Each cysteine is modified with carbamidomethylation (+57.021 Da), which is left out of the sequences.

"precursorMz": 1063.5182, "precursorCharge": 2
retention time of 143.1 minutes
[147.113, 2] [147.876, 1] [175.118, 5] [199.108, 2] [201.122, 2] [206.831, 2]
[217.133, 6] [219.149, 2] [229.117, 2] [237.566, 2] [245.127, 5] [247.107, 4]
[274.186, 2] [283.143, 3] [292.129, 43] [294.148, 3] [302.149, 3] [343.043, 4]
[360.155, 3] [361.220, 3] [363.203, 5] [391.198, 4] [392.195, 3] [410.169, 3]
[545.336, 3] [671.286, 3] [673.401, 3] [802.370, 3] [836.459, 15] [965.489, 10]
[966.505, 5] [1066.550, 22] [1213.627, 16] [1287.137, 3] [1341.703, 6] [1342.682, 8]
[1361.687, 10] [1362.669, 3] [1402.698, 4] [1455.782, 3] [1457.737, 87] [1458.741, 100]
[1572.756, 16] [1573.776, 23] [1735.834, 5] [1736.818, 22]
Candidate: SGFVYDPFFTEYQALSVR - 0.99
Chemical formula: C101H140N22O29 | Calculated monoisotopic mass: 2125.0157 Da | Mass error: +2.9 ppm | Explained intensity: 76% | Backbone bonds with an ion: 13 of 17 | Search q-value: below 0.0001 | Species: Mytilus edulis | Observed mass: 2125.022 Da
Fragment ions: y1 175.118 | y2 274.186 | y3 361.220 | y5 545.336 | y6 673.401 | y7 836.459 | y8 965.489 | y9 1066.550 | y10 1213.627 | y12 1457.737 | y13 1572.756 | y14 1735.834 | b3 292.129 | b4 391.198 | y11-H2O 1342.682 | a4 363.203 | int. LS 201.122 | int. PF-CO 217.133 | int. PF 245.127 | int. DPF 360.155 | int. PFF 392.195 | y12 isotope 1458.741

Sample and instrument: Organism(s): Mytilus edulis. Conditions of this sample: material: digestive gland mitochondria; extract: phosphoprotein enrichment; treatment: hypoxia-reoxygenation (10 min anoxia, 15 min reoxygenation). Digestion enzyme: trypsin. For these measurements the instrument was Q Exactive.